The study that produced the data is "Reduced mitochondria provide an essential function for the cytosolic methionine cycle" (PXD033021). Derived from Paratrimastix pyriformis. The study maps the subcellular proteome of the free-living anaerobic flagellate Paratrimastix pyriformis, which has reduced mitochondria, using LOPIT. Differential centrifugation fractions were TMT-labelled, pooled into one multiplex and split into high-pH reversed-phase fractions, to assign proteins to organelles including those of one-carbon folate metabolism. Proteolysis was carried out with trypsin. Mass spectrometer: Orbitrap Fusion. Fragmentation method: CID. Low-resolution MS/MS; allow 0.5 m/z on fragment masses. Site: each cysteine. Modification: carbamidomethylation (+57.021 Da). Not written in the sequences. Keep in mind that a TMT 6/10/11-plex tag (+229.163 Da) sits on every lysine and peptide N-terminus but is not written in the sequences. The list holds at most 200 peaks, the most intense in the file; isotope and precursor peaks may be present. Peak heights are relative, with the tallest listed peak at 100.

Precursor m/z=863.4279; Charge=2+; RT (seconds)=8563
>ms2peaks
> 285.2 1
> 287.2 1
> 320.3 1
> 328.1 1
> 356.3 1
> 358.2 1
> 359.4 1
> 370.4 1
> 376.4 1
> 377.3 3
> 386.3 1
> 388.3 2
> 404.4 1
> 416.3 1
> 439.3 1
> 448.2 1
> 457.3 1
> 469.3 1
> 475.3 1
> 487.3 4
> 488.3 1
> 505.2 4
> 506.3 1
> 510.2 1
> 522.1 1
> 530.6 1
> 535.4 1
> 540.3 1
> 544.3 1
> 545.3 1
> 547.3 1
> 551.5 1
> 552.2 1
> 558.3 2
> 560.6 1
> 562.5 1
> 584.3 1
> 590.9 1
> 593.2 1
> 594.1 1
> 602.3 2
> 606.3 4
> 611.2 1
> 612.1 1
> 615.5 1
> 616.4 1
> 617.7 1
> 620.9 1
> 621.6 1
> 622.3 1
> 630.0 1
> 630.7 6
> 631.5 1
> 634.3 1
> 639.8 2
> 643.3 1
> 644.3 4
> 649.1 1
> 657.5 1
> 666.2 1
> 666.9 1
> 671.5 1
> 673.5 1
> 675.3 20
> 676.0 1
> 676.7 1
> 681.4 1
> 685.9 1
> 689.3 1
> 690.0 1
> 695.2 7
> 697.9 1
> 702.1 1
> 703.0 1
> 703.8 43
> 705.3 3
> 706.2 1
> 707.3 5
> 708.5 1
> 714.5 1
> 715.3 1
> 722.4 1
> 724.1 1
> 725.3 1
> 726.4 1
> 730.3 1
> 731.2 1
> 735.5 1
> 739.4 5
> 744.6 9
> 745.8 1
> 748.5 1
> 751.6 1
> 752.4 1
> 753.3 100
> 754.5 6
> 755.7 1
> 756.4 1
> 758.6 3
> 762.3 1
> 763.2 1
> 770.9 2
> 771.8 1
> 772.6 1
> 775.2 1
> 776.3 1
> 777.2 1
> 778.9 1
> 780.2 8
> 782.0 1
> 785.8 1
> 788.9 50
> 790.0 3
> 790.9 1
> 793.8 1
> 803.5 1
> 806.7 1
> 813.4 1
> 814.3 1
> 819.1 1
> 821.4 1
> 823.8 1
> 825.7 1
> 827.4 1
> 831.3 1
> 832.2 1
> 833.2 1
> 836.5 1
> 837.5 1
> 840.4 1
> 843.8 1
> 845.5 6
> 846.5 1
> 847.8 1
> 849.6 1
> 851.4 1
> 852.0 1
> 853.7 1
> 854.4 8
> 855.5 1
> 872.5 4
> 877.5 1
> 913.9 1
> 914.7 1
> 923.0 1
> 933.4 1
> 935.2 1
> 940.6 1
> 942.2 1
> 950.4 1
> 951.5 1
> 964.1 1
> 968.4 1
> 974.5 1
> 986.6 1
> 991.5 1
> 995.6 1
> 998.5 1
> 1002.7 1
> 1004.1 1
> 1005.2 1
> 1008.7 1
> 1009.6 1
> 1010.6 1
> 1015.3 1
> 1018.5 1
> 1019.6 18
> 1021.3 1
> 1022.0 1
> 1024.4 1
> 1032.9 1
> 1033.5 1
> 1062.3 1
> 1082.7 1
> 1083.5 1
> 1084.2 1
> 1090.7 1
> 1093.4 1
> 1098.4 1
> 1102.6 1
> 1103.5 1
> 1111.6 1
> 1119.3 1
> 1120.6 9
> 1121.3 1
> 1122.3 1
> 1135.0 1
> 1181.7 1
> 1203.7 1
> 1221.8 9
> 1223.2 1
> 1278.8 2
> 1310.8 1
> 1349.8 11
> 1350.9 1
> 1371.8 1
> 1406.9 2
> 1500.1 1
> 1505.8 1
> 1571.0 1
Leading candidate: WEVNNFTTGAGVAM, 0.99
Formula: C74[13C]4H117N18[15N]O23S; Monoisotopic mass: 1724.8395 Da; Precursor mass error: +1.0 ppm; Share of listed intensity explained: 18%; Taxon: Paratrimastix pyriformis; Peptide ends: one end was not made by the enzyme; Residues whose order the peaks leave open: W1-V3, G9-A10, V12-M14
Fragment matches:
ion	m/z
b6+	1019.6
b10+	1349.8
b8+	1221.8
b7+	1120.6
y8+	707.3
b3+	644.3
y7+	606.3
y6-H2O+	487.3
y6+	505.2
b5+	872.5
y4+	377.3
b4+	758.6
a1+	388.3
b11+	1406.9
b10+ iso1	1350.9
y6-H2O+ iso1	488.3
y8+ iso1	708.5
y6+ iso1	506.3